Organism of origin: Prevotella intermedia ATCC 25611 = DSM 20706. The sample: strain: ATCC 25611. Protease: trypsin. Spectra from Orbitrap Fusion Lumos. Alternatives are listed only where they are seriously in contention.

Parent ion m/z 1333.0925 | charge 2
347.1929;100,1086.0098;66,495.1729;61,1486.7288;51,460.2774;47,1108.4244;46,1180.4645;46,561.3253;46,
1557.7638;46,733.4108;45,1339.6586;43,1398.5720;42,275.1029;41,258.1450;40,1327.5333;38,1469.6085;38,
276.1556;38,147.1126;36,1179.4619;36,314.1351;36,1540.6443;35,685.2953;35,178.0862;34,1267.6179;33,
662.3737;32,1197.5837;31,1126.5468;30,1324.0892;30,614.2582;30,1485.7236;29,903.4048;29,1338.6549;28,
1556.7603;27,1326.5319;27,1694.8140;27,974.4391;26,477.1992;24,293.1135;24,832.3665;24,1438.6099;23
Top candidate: (+43.01)-YSSDPSEYHAFAAAYNDATTIAEK
Certainty: 75%
Marked peaks: 147.1126 is y1+; 258.1450 is y2-H2O+; 275.1029 is EY-H2O internal; 276.1556 is y2+; 293.1135 is EY internal; 314.1351 is PSE internal; 347.1929 is y3+; 460.2774 is y4+; 477.1992 is PSEY internal; 561.3253 is y5+; 614.2582 is PSEYH internal; 662.3737 is y6+; 685.2953 is PSEYHA internal; 733.4108 is y7+; 1180.4645 is b10+; 1267.6179 is y12+; 1324.0892 is precursor-H2O++; 1327.5333 is b11+; 1338.6549 is y13+; 1339.6586 is y13+ isotope; 1398.5720 is b12+; 1469.6085 is b13+; 1485.7236 is y14+; 1486.7288 is y14+ isotope; 1540.6443 is b14+; 1556.7603 is y15+; 1557.7638 is y15+ isotope